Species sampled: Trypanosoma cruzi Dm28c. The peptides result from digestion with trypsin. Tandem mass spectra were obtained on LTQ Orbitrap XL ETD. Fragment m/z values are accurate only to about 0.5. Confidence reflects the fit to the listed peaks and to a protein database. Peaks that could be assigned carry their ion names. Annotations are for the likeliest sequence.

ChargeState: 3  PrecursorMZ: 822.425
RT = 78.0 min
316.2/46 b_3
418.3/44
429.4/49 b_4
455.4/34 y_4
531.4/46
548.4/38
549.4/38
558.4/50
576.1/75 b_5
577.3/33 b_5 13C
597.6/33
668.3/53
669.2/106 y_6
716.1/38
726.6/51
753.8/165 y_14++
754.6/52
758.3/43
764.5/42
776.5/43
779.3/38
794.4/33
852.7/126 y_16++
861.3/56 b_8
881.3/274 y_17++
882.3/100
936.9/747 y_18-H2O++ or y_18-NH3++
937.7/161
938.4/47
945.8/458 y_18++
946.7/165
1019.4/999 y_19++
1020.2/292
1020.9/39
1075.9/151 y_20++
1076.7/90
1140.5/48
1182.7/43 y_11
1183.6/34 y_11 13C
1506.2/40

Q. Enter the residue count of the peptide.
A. It contains 23 residues.

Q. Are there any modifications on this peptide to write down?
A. Yes, it is modified: formylation on T6.

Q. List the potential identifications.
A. GEELFT[Formyl]GVVPILVELDGDVNGHK, 90%

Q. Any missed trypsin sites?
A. None.